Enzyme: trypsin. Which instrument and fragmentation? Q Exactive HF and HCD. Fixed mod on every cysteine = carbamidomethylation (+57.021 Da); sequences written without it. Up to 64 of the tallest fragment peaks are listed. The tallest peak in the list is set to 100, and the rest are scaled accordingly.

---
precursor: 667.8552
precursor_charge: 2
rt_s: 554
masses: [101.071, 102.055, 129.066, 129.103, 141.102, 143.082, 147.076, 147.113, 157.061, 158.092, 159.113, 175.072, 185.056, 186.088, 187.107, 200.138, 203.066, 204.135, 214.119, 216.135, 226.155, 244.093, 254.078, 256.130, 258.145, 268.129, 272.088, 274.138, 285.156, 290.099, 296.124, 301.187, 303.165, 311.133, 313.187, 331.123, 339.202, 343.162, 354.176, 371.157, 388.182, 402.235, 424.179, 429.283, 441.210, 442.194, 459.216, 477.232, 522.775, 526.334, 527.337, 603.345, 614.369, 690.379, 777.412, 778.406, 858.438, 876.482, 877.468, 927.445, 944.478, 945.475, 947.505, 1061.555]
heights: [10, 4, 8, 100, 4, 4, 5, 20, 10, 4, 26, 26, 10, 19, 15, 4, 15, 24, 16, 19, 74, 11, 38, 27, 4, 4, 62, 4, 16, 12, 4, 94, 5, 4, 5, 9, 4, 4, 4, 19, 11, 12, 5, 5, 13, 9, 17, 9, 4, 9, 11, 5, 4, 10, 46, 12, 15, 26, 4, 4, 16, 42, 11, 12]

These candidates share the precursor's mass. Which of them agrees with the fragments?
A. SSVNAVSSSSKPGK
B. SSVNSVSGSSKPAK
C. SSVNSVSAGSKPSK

A, that is, SSVNAVSSSSKPGK.

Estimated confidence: 99%
Annotation:
147.11 → y1
204.14 → y2
301.19 → y3
429.28 → y4
603.35 → y6
690.38 → y7
777.41 → y8
876.48 → y9
947.51 → y10
1061.56 → y11
175.07 → b2
274.14 → b3
388.18 → b4
459.22 → b5
129.10 → y1-H2O
187.11 → y2-NH3
522.78 → y11-NH3²⁺
157.06 → b2-H2O
256.13 → b3-H2O
371.16 → b4-NH3
441.21 → b5-H2O
442.19 → b5-NH3
147.08 → a2
258.15 → internal-AVS
285.16 → internal-VNA
303.17 → internal-SSK
313.19 → internal-SKP